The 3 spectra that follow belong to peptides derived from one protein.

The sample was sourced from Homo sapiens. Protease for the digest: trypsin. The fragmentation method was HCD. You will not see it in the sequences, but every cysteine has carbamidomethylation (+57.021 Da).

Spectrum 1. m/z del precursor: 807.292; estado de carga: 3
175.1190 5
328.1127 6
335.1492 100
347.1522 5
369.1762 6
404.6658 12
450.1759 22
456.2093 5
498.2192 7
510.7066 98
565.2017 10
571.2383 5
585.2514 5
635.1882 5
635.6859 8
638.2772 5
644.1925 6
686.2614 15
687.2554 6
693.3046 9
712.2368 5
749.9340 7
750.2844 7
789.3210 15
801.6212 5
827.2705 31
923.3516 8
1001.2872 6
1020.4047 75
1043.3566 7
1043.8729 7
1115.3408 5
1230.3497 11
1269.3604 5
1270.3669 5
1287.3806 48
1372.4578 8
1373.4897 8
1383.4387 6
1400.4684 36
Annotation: y1 at 175.12, y2 at 335.15, y3 at 450.18, y4 at 565.20, y5 at 693.30, y5^2 at 347.15, y6^2 at 404.67, y7 at 923.35, y8 at 1020.40, y8^2 at 510.71, b9 at 1001.29, b10 at 1115.34, b11 at 1230.35, b12 at 1287.38, b12^2 at 644.19, b13 at 1400.47, b19^2 at 1043.36, b12-H2O at 1269.36, b12-NH3 at 1270.37, b12-H2O^2 at 635.19, b12-NH3^2 at 635.69, b13-NH3 at 1383.44, prec-NH3^3 at 801.62, internal PDD at 328.11, internal PDDK at 456.21, internal PDDKD at 571.24, internal PDDKDN(+0.98) at 686.26
Assignment: GDACDHDDDNDGIPDDKDN(+0.98)CR
Estimated confidence: 99%

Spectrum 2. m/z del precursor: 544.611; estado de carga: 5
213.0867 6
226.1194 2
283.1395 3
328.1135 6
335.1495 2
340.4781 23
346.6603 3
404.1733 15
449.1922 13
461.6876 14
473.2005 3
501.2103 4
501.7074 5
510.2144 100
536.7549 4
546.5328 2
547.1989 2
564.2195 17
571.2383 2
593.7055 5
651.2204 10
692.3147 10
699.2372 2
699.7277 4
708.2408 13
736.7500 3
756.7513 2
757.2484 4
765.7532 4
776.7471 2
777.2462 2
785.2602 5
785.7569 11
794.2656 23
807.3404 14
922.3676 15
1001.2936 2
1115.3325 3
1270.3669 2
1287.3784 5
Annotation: y2 at 335.15, y3 at 449.19, y4 at 564.22, y5 at 692.31, y5^2 at 346.66, y6 at 807.34, y6^2 at 404.17, y7 at 922.37, y7^2 at 461.69, y8^2 at 510.21, y8^3 at 340.48, b5 at 473.20, b11^2 at 593.71, b12^2 at 651.22, b13^2 at 708.24, b14^2 at 765.75, b15^2 at 794.27, y8-H2O^2 at 501.21, b3-H2O at 283.14, b13-H2O^2 at 699.24, b13-NH3^2 at 699.73, b14-H2O^2 at 756.75, b14-NH3^2 at 757.25, b15-H2O^2 at 785.26, b15-NH3^2 at 785.76, internal PD at 213.09, internal PDD at 328.11, internal PDDKD at 571.24, y8-H2O^2 13C at 501.71
Assignment: DGKGDACDHDDDNDGIPDDKDNCR
Estimated confidence: 99%

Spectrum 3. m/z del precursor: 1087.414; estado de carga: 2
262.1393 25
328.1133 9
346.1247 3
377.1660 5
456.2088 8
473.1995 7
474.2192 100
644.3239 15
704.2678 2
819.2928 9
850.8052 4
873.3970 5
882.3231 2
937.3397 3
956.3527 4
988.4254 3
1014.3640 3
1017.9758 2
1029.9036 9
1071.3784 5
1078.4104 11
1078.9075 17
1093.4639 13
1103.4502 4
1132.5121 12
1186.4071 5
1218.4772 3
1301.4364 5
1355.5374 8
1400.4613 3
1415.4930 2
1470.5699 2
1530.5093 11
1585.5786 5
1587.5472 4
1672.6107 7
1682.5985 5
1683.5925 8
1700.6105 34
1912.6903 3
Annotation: y2 at 262.14, y3 at 377.17, y4 at 474.22, y6 at 644.32, y8 at 873.40, y9 at 988.43, y10 at 1103.45, y11 at 1218.48, y12 at 1355.54, y13 at 1470.57, y17^2 at 937.34, y19^2 at 1029.90, b5 at 473.20, b7 at 704.27, b8 at 819.29, b9 at 956.35, b10 at 1071.38, b11 at 1186.41, b12 at 1301.44, b13 at 1415.49, b14 at 1530.51, b16 at 1700.61, b16^2 at 850.81, b18 at 1912.69, b19^2 at 1014.36, y4-H2O at 456.21, b16-H2O at 1682.60, b16-NH3 at 1683.59, a16 at 1672.61, prec-H2O^2 at 1078.41, prec-NH3^2 at 1078.91, internal PDD at 328.11
Assignment: DGKGDACDHDDDNDGIPDDK
Estimated confidence: 99%

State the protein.
Thrombospondin-1 (THBS1, P07996).

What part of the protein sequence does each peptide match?
DGKGDACDHDDDNDGIPDDK (888-907), DGKGDACDHDDDNDGIPDDKDNCR (888-911), GDACDHDDDNDGIPDDKDNCR (891-911).

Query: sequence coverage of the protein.
Out of 1170 residues, 24; that is 2%.